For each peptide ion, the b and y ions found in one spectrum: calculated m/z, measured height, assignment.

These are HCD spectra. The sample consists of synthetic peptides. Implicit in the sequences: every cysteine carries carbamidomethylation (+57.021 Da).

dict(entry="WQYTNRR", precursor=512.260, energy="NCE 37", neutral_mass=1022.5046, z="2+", ms2=[(175.119, 100, "y1"), (315.145, 47, "b2"), (331.220, 5, "y2"), (355.191, 21, "y5++"), (419.220, 53, "y6++"), (478.208, 5, "b3"), (546.311, 16, "y4"), (709.374, 42, "y5"), (837.433, 16, "y6"), (849.400, 11, "b6")])

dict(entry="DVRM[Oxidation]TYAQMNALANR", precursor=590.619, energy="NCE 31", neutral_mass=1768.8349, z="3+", ms2=[(175.119, 19, "y1"), (215.103, 3, "b2"), (259.623, 2, "b4++"), (289.162, 10, "y2"), (310.147, 5, "b5++"), (329.685, 2, "y6++"), (360.199, 60, "y3"), (371.204, 3, "b3"), (391.679, 10, "b6++"), (395.205, 4, "y7++"), (427.197, 18, "b7++"), (459.235, 5, "y8++"), (473.283, 68, "y4"), (491.227, 14, "b8++"), (518.239, 3, "b4"), (544.320, 62, "y5"), (556.747, 6, "b9++"), (613.768, 2, "b10++"), (619.287, 28, "b5"), (649.287, 18, "b11++"), (658.363, 100, "y6"), (778.377, 2, "y13++"), (782.350, 36, "b6"), (789.404, 65, "y7"), (853.387, 38, "b7"), (917.462, 25, "y8"), (981.446, 42, "b8"), (988.499, 6, "y9"), (1112.486, 6, "b9"), (1297.566, 1, "b11")])

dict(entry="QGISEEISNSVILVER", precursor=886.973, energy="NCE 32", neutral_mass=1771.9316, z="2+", ms2=[(175.119, 15, "y1"), (186.087, 23, "b2"), (299.171, 31, "b3"), (304.162, 14, "y2"), (386.203, 3, "b4"), (403.230, 13, "y3"), (516.314, 24, "y4"), (629.398, 18, "y5"), (644.289, 6, "b6"), (728.466, 10, "y6"), (757.373, 2, "b7"), (815.499, 16, "y7"), (929.541, 24, "y8"), (1016.573, 100, "y9"), (1129.658, 53, "y10"), (1258.700, 39, "y11"), (1370.716, 2, "b13"), (1387.743, 22, "y12"), (1474.775, 60, "y13"), (1587.859, 5, "y14"), (1644.880, 3, "y15")])

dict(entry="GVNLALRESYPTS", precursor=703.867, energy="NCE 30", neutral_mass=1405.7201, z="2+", ms2=[(106.050, 2, "y1"), (136.074, 11, "immonium Y"), (157.097, 4, "b2"), (207.098, 11, "y2"), (271.140, 27, "b3"), (304.150, 100, "y3"), (384.224, 5, "b4"), (455.261, 4, "b5"), (467.214, 8, "y4"), (470.764, 3, "b9++"), (552.296, 2, "b10++"), (568.345, 1, "b6"), (600.822, 2, "b11++"), (651.346, 3, "b12++"), (724.446, 4, "b7"), (839.389, 9, "y7"), (853.489, 3, "b8"), (940.521, 16, "b9"), (952.473, 17, "y8"), (1023.511, 24, "y9"), (1103.584, 94, "b10"), (1136.595, 4, "y10"), (1250.638, 1, "y11")])

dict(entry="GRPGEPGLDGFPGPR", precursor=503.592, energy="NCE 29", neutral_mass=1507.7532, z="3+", ms2=[(175.119, 2, "y1"), (213.627, 24, "y4++"), (214.130, 8, "b2"), (272.172, 2, "y2"), (287.161, 2, "y5++"), (297.653, 4, "b6++"), (326.164, 7, "b7++"), (329.193, 8, "y3"), (368.204, 2, "b4"), (382.706, 20, "b8++"), (426.246, 100, "y4"), (440.220, 5, "b9++"), (468.730, 9, "b10++"), (497.247, 33, "b5"), (506.764, 8, "y10++"), (542.265, 12, "b11++"), (573.314, 7, "y5"), (630.336, 34, "y6"), (648.323, 2, "y13++"), (651.321, 35, "b7"), (745.363, 45, "y7"), (764.405, 10, "b8"), (858.447, 3, "y8"), (879.432, 4, "b9"), (915.468, 5, "y9"), (936.453, 16, "b10"), (1083.522, 5, "b11")])

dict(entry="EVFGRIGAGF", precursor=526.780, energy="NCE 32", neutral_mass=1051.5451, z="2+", ms2=[(166.086, 44, "y1"), (223.108, 25, "y2"), (229.118, 12, "b2"), (294.145, 2, "y3"), (412.724, 6, "y8++"), (464.250, 2, "y5"), (589.309, 2, "b5"), (620.352, 4, "y6"), (677.373, 46, "y7"), (759.415, 2, "b7"), (824.441, 100, "y8"), (830.452, 3, "b8"), (887.473, 4, "b9"), (923.510, 2, "y9")])

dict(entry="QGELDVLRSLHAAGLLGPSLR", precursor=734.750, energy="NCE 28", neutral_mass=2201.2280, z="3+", ms2=[(175.119, 15, "y1"), (186.087, 15, "b2"), (315.130, 23, "b3"), (472.288, 31, "y4"), (529.309, 100, "y5"), (543.241, 8, "b5"), (546.320, 46, "y11++"), (624.838, 62, "b11++"), (642.393, 77, "y6"), (646.378, 15, "y13++"), (660.357, 69, "b12++"), (695.875, 62, "b13++"), (724.386, 54, "b14++"), (755.477, 23, "y7"), (780.928, 62, "b15++"), (812.499, 85, "y8"), (830.504, 46, "y16++"), (837.470, 31, "b16++"), (865.981, 15, "b17++"), (883.536, 100, "y9"), (888.018, 46, "y17++"), (944.560, 46, "y18++"), (954.573, 77, "y10"), (1009.081, 15, "y19++"), (1037.592, 31, "y20++"), (1091.632, 15, "y11"), (1111.611, 31, "b10")])

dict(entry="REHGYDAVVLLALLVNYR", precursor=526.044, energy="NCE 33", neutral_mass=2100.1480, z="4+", ms2=[(175.119, 5, "y1"), (332.692, 1, "y5++"), (338.182, 4, "y2"), (379.664, 7, "b6++"), (380.865, 2, "b10+++"), (415.183, 34, "b7++"), (418.559, 2, "b11+++"), (452.225, 25, "y3"), (464.717, 66, "b8++"), (514.251, 100, "b9++"), (551.294, 68, "y4"), (570.793, 54, "b10++"), (627.336, 19, "b11++"), (662.854, 9, "b12++"), (664.378, 51, "y5"), (758.322, 2, "b6"), (777.462, 22, "y6"), (829.359, 9, "b7"), (848.499, 18, "y7"), (928.427, 19, "b8"), (961.583, 3, "y8"), (1027.496, 20, "b9"), (1140.580, 7, "b10")])